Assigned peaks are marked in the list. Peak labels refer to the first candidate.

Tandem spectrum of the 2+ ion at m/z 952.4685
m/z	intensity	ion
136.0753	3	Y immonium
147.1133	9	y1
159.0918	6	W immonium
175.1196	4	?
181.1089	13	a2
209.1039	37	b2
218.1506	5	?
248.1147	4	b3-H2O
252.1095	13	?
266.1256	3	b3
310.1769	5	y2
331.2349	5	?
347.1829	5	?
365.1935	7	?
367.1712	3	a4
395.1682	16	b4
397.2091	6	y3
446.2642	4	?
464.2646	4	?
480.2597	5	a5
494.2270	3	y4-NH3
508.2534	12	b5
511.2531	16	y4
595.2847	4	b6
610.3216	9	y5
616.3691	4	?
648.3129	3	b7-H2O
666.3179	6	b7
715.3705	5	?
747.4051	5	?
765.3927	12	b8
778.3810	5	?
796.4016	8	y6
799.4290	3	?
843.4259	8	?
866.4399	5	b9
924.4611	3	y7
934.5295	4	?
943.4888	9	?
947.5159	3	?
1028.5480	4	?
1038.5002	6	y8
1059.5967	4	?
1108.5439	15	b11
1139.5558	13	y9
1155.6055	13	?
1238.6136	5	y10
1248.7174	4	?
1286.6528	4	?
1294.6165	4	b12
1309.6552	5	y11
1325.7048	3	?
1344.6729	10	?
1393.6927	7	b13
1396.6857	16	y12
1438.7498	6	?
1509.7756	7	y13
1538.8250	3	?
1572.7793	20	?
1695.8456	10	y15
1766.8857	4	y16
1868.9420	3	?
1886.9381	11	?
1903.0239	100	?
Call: HAGEISAVTNQWVNSYK, 99%
Modified residues: none | Molecular formula: C84H126N24O27 | Calculated mass: 1902.9224 Da | Error: +0.0 ppm | Matched intensity: 50% | Cleavages seen: 16 of 16 | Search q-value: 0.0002 | Measured neutral mass: 1902.922 Da

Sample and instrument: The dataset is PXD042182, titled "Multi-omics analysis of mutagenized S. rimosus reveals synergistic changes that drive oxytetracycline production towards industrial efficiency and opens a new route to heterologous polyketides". Organism(s): Streptomyces rimosus subsp. rimosus. Sample details: material: cells. The digest was prepared with trypsin. Data acquired on Q Exactive HF. Peaks come from MaxQuant's processed lists, in which most multiply charged fragments are given as 1+.